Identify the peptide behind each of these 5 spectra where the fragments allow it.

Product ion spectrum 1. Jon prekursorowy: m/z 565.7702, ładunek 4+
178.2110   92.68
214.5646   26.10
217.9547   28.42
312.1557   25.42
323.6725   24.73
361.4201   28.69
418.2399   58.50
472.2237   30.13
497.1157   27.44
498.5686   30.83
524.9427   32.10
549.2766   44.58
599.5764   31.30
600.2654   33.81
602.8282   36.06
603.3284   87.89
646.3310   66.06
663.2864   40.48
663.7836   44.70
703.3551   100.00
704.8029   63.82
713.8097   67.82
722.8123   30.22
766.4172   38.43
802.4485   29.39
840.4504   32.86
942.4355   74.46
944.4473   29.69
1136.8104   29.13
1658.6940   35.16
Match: [+57.0215]-YEHRADLPC[+57.0215]GSTIGPMTAAR [0.20]; or YEH[+57.0215]RADLPC[+57.0215]GSTIGPMTAAR [0.10]
Ions assigned (best match): 323.6725: y6++; 418.2399: y4; 472.2237: internal PMTAA; 549.2766: y5; 600.2654: b9++; 646.3310: y6; 663.2864: b11-H2O++; 663.7836: b11-NH3++; 703.3551: y7; 713.8097: b12-H2O++; 722.8123: b12++; 942.4355: b7

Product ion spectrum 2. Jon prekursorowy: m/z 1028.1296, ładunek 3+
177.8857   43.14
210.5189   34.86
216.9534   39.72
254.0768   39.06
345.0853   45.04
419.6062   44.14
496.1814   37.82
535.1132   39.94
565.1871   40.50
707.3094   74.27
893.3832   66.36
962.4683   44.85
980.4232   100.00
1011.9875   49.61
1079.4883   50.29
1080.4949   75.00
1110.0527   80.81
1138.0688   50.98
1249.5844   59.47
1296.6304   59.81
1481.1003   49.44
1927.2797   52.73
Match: DSC[+57.0215]QGDSGGPVVC[+57.0215]SGKLQ[+0.9840]GIVSWGSGC[+57.0215]AQK [0.80]
Ions assigned: 345.0853: b3-H2O; 707.3094: y7; 893.3832: y8; 962.4683: y18++; 980.4232: y9; 1011.9875: y19++; 1079.4883: y10; 1110.0527: y21++; 1249.5844: y12; 1296.6304: y26++

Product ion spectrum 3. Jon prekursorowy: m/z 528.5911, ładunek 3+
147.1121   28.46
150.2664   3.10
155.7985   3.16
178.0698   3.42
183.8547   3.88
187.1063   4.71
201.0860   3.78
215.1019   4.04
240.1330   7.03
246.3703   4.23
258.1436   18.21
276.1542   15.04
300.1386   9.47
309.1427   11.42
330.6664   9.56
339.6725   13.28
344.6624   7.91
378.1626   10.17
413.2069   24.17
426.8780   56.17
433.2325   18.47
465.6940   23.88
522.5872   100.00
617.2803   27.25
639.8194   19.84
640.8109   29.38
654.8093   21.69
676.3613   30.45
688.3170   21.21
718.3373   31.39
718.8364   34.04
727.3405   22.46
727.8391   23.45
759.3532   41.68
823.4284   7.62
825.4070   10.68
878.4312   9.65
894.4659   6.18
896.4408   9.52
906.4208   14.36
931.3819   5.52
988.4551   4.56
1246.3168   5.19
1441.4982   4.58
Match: no peptide assigned

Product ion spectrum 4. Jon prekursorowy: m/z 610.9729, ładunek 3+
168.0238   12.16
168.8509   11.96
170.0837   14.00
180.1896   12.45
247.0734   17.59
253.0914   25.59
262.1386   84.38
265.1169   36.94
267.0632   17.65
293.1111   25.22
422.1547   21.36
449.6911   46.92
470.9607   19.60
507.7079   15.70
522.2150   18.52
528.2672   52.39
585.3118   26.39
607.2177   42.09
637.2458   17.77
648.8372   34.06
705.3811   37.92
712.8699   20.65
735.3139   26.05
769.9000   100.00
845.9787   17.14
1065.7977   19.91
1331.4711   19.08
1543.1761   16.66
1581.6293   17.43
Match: YEELQITAGRHGDSVR [0.90]
Molecular formula: C77H123N25O27
Matched intensity: 37%
Backbone bonds with an ion: 4 of 15
Ions assigned: 265.1169: a2; 293.1111: b2; 422.1547: b3; 528.2672: y10++; 648.8372: y12++; 705.3811: y13++; 769.9000: y14++

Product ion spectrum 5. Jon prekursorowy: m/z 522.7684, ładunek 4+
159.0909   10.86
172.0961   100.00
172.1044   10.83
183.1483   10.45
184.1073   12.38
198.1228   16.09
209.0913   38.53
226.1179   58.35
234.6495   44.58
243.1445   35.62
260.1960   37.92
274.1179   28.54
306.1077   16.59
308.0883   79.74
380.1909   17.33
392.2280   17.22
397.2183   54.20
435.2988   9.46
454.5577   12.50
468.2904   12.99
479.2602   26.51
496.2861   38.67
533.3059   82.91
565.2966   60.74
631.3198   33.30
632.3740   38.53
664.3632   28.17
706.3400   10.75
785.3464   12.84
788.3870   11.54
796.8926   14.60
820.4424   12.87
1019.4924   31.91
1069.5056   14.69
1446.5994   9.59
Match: NKPGVYTKVC[+57.0215]NYVSW[+31.9898]IK [0.35]
Ions assigned: 159.0909: imm W; 226.1179: b2-NH3; 243.1445: b2; 260.1960: y2; 306.1077: internal SW[+31.9898]; 380.1909: b4-NH3; 397.2183: b4; 468.2904: a5; 479.2602: b5-NH3; 496.2861: b5; 565.2966: y4; 631.3198: b11++; 664.3632: y5; 796.8926: y12++

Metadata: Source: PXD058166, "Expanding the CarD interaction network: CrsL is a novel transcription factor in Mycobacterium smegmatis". The biological material was derived from Mycolicibacterium smegmatis. Anti-FLAG M2 resin immunoprecipitation from lysates, elution with 3x FLAG peptide, tryptic digestion; nanoLC on Acclaim PepMap100 50 cm column coupled to Orbitrap Fusion Lumos, label-free. Cleaved with trypsin. Acquisition details: instrument Orbitrap Fusion Lumos, fragmentation HCD.